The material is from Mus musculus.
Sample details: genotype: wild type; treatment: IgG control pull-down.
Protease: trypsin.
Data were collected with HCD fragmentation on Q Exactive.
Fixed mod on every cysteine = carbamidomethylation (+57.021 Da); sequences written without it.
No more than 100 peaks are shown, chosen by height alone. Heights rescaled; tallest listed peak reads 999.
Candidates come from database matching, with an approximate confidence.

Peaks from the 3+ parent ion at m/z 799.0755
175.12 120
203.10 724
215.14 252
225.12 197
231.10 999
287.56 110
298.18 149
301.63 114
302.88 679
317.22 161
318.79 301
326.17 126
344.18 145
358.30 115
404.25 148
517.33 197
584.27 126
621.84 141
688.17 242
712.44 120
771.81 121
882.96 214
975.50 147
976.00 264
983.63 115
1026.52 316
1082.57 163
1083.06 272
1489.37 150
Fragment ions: no ion series assigned
Peptide: no peptide assigned